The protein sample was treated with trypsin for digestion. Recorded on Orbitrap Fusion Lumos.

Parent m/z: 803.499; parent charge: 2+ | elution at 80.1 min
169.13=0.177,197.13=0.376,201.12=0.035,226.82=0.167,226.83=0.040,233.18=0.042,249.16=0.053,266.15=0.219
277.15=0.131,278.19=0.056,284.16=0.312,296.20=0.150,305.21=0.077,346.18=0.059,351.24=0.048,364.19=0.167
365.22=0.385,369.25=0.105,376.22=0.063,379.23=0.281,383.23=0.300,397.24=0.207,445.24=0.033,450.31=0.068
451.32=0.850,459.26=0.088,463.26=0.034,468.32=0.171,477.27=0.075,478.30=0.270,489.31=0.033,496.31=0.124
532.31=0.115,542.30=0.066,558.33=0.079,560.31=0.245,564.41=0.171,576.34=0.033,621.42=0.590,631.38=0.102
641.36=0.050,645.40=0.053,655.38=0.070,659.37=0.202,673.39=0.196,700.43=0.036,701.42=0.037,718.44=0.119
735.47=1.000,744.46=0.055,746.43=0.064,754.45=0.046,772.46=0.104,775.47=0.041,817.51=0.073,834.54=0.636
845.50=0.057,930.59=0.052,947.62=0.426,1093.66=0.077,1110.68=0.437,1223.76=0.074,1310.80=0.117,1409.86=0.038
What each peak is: 451.32 (y1 +K(tmtpro)), 564.41 (y2 +I), 621.42 (y3 +G), 735.47 (y4 +N), 834.54 (y5 +V), 947.62 (y6 +L), 1110.68 (y7 +Y), 1223.76 (y8 +I), 1310.80 (y9 +S), 1409.86 (y10 +V), 197.13 (b2 +VP), 296.20 (b3 +V), 383.23 (b4 +S), 496.31 (b5 +I), 659.37 (b6 +Y), 772.46 (b7 +L), 718.44 (y4-NH3), 817.51 (y5-NH3), 930.59 (y6-NH3), 1093.66 (y7-NH3), 278.19 (b3-H2O), 365.22 (b4-H2O), 478.30 (b5-H2O), 641.36 (b6-H2O), 754.45 (b7-H2O), 169.13 (a2), 468.32 (a5), 631.38 (a6), 744.46 (a7), 201.12 (internal-SI), 249.16 (internal-IY-CO), 266.15 (internal-PVS-H2O), 277.15 (internal-IY), 284.16 (internal-PVS), 346.18 (internal-SIY-H2O), 364.19 (internal-SIY), 376.22 (internal-YLV), 397.24 (internal-PVSI), 463.26 (internal-VSIY), 477.27 (internal-SIYL), 489.31 (internal-IYLV), 560.31 (internal-PVSIY), 673.39 (internal-PVSIYL), 305.21 (tag ion)
Call: VPVSIYLVNGIK(tmtpro) (confidence 99%)
Modifications: a TMTpro tag on K12 | Theoretical neutral mass: 1604.9826 Da | Share of listed intensity explained: 86%